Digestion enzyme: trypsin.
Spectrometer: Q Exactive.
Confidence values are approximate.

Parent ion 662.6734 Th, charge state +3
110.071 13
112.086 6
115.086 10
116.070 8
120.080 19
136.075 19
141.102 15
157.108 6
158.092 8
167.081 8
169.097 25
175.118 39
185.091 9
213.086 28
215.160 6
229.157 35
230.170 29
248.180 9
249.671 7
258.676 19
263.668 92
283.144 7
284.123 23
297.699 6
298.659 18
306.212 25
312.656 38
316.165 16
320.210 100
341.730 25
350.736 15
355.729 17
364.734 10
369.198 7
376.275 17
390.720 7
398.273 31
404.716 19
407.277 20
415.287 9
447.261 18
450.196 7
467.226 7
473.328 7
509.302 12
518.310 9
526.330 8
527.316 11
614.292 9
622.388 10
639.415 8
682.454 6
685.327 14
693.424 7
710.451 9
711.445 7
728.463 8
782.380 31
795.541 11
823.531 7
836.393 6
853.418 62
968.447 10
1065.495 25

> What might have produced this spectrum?
(+229.16)-ARS(+79.97)LAIPDAPAFYER (0.99)

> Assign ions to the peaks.
mz,ion
320.210,b4-H3PO4++
263.668,b3-H3PO4++
853.418,y7
175.118,y1
312.656,b3++
229.157,b2++
782.380,y6
230.170,intact tag
213.086,PD internal
1065.495,y9
169.097,AP internal
284.123,PDA internal
404.716,b5++
120.080,imm F
136.075,imm Y
355.729,b5-H3PO4++
316.165,PAF internal
141.102,AP-CO internal
685.327,y5
968.447,y8
614.292,y4
710.451,b5-H3PO4
518.310,b8-H3PO4++
185.091,PD-CO internal
526.330,b3-H3PO4
639.415,b4-H3PO4
158.092,y1-NH3
369.198,b4++
823.531,b6-H3PO4
467.226,y3
450.196,y3-NH3
836.393,y7-NH3
112.086,imm R-NH3
157.108,y1-H2O

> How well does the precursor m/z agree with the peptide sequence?
Calculated m/z: 662.6731; error: +0.5 ppm.

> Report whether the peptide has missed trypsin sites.
1 missed: after R2.

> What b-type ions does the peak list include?
b2, b3, b4 and b5.

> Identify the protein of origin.
Endosome-associated-trafficking regulator 1 (ENTR1, Q96C92), residues 16 to 30.